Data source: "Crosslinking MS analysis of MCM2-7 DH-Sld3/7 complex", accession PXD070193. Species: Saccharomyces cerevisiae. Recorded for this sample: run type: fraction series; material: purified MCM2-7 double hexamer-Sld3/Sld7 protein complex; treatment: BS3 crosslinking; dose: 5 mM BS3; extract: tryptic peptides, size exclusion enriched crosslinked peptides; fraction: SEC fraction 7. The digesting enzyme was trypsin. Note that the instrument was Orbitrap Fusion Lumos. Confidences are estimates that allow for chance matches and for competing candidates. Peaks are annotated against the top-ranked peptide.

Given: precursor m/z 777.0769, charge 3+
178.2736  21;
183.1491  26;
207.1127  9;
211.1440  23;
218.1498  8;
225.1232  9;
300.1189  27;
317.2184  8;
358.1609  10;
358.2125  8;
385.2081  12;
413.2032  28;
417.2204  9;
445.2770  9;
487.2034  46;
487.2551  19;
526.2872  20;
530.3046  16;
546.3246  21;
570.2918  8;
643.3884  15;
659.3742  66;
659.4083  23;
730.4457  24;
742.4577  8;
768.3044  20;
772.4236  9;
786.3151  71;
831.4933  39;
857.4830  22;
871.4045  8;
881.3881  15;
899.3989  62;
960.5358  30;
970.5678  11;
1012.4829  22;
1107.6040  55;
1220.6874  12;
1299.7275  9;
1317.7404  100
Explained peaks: y2 +AK (218.1498) | y3 +V (317.2184) | y4 +Q (445.2770) | y5 +T (546.3246) | y6 +I (659.4083) | y7 +A (730.4457) | y8 +T (831.4933) | y9 +E (960.5358) | y10 +F (1107.6040) | y11 +L (1220.6874) | y12 +P (1317.7404) | y12^2 (659.3742) | b3 +(ac)-LSD (358.1609) | b4 +E (487.2034) | b7 +PSD (786.3151) | b8 +I (899.3989) | b9 +I (1012.4829) | y12-18 (1299.7275) | b2-18 (225.1232) | b7-18 (768.3044) | b8-18 (881.3881) | a8 (871.4045) | int. IP-28 (183.1491) | int. IP (211.1440) | int. PSD (300.1189) | int. PLF (358.2125) | int. PSDI (413.2032) | int. PLFE (487.2551) | int. PSDII (526.2872)
Best hit: (ac)-LSDEPSDIIPLFETAITQVAK [90%]
Modified residues: acetylation on the N-terminus
Elemental formula: C105H169N23O36
Monoisotopic mass: 2328.2101 Da
Error: -0.5 ppm
Matched intensity: 85%
Residues whose order the peaks leave open: L1-D3, P5-D7, A20-K21